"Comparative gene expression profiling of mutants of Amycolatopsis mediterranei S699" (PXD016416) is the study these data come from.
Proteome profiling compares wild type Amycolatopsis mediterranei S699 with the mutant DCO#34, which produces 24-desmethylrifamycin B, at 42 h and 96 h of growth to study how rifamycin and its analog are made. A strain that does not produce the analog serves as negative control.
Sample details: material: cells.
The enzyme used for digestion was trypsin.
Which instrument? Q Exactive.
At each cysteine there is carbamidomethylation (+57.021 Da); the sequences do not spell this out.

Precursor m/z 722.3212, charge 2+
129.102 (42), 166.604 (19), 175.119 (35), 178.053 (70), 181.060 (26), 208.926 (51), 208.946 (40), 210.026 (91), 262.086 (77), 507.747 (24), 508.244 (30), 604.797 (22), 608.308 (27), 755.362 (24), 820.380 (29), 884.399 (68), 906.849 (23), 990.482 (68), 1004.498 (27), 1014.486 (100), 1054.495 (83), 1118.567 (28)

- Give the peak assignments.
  [(175.12, "y1"), (262.09, "b2"), (608.31, "y5"), (755.36, "y6"), (884.40, "y7"), (1054.50, "y9")]

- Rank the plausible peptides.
  NM(ox)QGLEM(ox)SQAFR, probability 0.99

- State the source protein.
  Cytochrome bc1 complex cytochrome b subunit (RAM_11220, A0A9R0U7I0), residues 88 to 99.

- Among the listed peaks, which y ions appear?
  y1, y5, y6, y7 and y9.

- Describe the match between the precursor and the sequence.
  theoretical_mz=722.3214; error=-0.3 ppm.

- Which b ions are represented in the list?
  b2.